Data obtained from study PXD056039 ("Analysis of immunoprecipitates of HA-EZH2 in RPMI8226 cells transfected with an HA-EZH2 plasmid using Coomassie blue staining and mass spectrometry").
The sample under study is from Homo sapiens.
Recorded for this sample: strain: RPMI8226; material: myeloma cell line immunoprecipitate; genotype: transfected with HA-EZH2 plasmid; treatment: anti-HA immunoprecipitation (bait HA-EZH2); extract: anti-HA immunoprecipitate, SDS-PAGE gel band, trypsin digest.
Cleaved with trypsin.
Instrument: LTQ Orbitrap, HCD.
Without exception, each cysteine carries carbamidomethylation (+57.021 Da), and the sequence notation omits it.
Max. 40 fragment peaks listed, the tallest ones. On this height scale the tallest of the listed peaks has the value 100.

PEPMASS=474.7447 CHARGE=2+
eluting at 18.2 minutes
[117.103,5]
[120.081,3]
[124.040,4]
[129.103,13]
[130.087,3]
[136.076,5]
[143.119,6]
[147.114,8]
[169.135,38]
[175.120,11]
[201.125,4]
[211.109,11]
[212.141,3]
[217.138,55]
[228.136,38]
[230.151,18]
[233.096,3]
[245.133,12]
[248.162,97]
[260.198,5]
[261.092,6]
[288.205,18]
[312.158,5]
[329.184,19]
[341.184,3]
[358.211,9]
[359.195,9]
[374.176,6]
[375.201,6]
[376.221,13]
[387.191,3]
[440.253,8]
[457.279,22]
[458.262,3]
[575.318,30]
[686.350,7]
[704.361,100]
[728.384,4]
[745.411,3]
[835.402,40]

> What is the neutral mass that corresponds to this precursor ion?
947.475 Da = 2 × (m/z − 1.00728).

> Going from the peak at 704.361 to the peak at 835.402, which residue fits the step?
Here the gap is 131.041, a match for methionine (M) with its residue mass of 131.040.

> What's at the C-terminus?
Arginine, R.

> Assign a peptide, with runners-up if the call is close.
* IMEVTAER	near certain, 99%

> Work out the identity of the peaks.
175.12 (y1), 201.13 (int. VT), 217.14 (a2), 233.10 (int. ME-CO), 245.13 (b2), 261.09 (int. ME), 374.18 (b3), 375.20 (y3), 575.32 (y5), 686.35 (y6-H2O), 704.36 (y6), 835.40 (y7)

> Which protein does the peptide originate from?
Phosphorylase b kinase gamma catalytic chain, liver/testis isoform (PHKG2, P15735), residues 54 to 61.

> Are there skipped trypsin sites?
No missed sites.

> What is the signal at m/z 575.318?
The m/z 575.318 peak is y5, meaning the last 5 residues (VTAER), charge 1+.

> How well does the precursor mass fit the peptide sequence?
That is an error of +0.2 ppm, since the calculated m/z is 474.7446.